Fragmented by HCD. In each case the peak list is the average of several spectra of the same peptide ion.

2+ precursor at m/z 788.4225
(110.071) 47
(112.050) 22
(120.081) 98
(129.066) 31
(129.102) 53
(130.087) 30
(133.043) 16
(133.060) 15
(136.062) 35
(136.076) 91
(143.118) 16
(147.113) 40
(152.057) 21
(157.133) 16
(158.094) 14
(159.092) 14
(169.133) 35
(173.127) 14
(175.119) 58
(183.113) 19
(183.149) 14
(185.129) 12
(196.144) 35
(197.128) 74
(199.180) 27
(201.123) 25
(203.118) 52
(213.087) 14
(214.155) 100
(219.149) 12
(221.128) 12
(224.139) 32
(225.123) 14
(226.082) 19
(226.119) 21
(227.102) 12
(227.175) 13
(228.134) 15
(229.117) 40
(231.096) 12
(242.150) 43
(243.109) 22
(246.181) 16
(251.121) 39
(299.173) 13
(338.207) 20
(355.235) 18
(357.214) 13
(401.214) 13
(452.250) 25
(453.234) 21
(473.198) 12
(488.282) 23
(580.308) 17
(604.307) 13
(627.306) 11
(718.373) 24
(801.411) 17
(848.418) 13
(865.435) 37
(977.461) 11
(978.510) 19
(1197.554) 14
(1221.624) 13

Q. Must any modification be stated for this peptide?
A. No reportable modification.

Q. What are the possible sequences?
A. QLLDQLFTENQVK
Conf.: very high

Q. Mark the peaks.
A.
147.113	y1
246.181	y2
488.282	y4
718.373	y6
865.435	y7
242.150	b2
355.235	b3
129.102	y1-18
130.087	y1-17
357.214	y3-17
848.418	y7-17
224.139	b2-18
225.123	b2-17
338.207	b3-17
452.250	b4-18
453.234	b4-17
580.308	b5-18
214.155	a2
473.198	internal TENQ
120.081	immonium F

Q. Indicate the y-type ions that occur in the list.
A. y1, y2, y4, y6 and y7.

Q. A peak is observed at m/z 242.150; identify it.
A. Peak at m/z 242.150, assigned b2: the first 2 residues (QL), charge 1+.